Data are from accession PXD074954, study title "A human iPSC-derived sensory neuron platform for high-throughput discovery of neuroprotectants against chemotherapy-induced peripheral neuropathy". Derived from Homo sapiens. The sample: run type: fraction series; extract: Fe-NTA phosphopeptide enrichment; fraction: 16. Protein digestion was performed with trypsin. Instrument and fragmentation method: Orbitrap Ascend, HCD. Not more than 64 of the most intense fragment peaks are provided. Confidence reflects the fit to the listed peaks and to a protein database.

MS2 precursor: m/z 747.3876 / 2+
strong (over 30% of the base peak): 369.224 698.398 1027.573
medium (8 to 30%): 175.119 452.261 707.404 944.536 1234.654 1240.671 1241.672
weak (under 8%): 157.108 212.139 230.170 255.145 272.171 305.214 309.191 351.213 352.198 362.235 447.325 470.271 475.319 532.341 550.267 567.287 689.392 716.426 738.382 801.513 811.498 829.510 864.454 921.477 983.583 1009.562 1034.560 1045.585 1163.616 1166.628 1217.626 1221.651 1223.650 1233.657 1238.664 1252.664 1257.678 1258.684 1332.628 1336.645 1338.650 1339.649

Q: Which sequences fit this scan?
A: {"[+304.2071]-GLGPSIDT[+79.9663]PPR": 0.99}

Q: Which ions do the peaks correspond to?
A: 698.398 (prec-H3PO4++), 369.224 (y3), 1027.573 (b8-H3PO4), 175.119 (y1), 944.536 (b7), 452.261 (y4-H3PO4), 532.341 (b3), 475.319 (b2), 362.235 (b1), 829.510 (b6), 351.213 (y3-H2O), 352.198 (y3-NH3), 716.426 (b5), 921.477 (y9-H3PO4), 738.382 (prec-H2O++), 272.171 (y2), 255.145 (y2-NH3), 447.325 (a2), 864.454 (y8-H3PO4), 801.513 (a6), 811.498 (b6-H2O), 305.214 (intact tag), 567.287 (y5-H3PO4), 157.108 (y1-H2O), 1034.560 (y10-H3PO4)

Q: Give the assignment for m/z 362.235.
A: Ion: b1. m/z: 362.235. Corresponds to the first residue (G), charge 1+.

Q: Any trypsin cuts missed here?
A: Missed cleavages: none.

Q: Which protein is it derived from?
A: SLIT-ROBO Rho GTPase-activating protein 3 (SRGAP3, O43295), residues 878 to 888.